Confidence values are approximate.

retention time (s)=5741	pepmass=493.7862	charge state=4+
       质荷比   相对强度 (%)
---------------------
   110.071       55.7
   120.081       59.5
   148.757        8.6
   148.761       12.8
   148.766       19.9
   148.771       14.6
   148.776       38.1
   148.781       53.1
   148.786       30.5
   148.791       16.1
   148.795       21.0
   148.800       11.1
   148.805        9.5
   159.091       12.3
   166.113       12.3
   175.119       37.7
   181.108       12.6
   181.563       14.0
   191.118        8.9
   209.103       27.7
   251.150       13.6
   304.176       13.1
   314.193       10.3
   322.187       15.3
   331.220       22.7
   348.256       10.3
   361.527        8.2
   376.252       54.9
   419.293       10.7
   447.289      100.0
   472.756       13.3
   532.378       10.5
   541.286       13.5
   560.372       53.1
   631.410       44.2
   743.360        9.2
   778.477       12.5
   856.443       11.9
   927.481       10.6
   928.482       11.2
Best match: [+304.2071]-AAIAFLHALWQDRR (99%)
Modified residues: a TMTpro tag on the N-terminus
Share of listed intensity explained: 70%
Cleavages seen: 9 of 13
Species: Homo sapiens
Residues the ladder does not order: A8-D12
Fragment ions: 110.07 -> H immonium, 120.08 -> F immonium, 159.09 -> W immonium, 166.11 -> y2++, 175.12 -> y1, 181.11 -> int HA-CO, 209.10 -> int HA, 251.15 -> int LH, 314.19 -> y2-NH3, 322.19 -> int LHA, 331.22 -> y2, 348.26 -> a1, 376.25 -> b1, 419.29 -> a2, 447.29 -> b2, 472.76 -> y7++, 532.38 -> a3, 541.29 -> y8++, 560.37 -> b3, 631.41 -> b4, 743.36 -> y5-NH3, 778.48 -> b5, 856.44 -> y6-NH3, 927.48 -> y7-NH3, 928.48 -> y7-NH3 isotope

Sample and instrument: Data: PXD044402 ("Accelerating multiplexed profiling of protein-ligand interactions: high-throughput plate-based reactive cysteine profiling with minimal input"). Sample organism: Homo sapiens. The study develops a plate-based, low-input, 18-plex TMT reactive cysteine profiling platform and uses it to screen electrophile libraries and covalent drugs for cysteine engagement in native human cell proteomes. Compound-treated lysates are labelled with a desthiobiotin iodoacetamide probe, multiplexed with TMT, enriched on streptavidin and analysed by LC-MS/MS. Recorded for this sample: strain: HEK293T; material: cell lysate; extract: DBIA-labelled cysteine peptides, streptavidin enrichment. The protease used was trypsin. Which instrument and fragmentation? Orbitrap Eclipse and HCD.